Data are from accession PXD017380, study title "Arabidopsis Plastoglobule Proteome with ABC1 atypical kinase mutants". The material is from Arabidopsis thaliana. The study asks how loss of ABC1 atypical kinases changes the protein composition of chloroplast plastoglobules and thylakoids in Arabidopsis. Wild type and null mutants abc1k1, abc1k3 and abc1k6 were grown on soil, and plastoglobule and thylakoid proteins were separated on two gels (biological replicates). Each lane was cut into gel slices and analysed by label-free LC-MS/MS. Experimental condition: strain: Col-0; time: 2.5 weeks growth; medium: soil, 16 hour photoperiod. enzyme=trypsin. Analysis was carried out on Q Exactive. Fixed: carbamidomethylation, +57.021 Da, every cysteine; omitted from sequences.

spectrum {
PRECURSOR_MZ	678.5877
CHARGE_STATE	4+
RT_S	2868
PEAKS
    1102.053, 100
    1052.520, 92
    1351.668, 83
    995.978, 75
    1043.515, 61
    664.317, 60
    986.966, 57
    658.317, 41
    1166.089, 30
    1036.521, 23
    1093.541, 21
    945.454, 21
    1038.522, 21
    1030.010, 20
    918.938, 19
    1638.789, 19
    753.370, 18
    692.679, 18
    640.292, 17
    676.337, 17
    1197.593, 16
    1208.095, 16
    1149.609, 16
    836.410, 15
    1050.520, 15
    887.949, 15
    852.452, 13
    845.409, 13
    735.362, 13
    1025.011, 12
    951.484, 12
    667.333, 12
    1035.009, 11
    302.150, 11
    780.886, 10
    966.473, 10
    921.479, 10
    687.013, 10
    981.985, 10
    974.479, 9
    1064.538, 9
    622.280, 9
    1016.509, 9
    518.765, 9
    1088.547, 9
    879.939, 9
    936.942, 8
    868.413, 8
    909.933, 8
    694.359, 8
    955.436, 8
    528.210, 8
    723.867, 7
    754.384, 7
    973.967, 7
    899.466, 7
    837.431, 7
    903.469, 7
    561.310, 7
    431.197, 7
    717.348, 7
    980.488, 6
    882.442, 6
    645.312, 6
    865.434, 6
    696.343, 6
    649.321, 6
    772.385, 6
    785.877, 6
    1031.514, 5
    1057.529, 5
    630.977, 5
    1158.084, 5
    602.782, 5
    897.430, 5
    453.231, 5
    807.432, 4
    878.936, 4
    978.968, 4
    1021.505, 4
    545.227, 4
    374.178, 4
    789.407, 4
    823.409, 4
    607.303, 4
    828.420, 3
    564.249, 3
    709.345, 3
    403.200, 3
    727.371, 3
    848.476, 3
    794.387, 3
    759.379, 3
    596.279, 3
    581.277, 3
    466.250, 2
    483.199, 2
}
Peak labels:
302.150 → b3
431.197 → b4
658.317 → b6
899.466 → b8
1036.521 → b9
518.765 → b9++
1149.609 → b10
1351.668 → b12
676.337 → b12++
1638.789 → b14
945.454 → b16++
995.978 → b17++
664.317 → b17+++
1052.520 → b18++
1102.053 → b19++
1166.089 → b20++
528.210 → b5-NH3
754.384 → b7-NH3
882.442 → b8-NH3
667.333 → b12-H2O++
936.942 → b16-NH3++
986.966 → b17-H2O++
1043.515 → b18-H2O++
1093.541 → b19-NH3++
1208.095 → b21-NH3++
403.200 → a4
753.370 → PW(+3.99)HNTI internal
Putative IDs: {"GPFENLLQHLSDPW(+3.99)HNTIVQTFN": 0.85}
Molecular formula: C123H179N33O37 | Calculated mass: 2710.3140 Da | Error: +2.8 ppm | Intensity explained: 60% | Bonds covered: 13 of 22 | Observed mass: 2710.322 Da | Residues whose order the peaks leave open: G1-F3, N5-L6, L7-Q8, S11-D12, P13-W14, H15-N16, T21-N23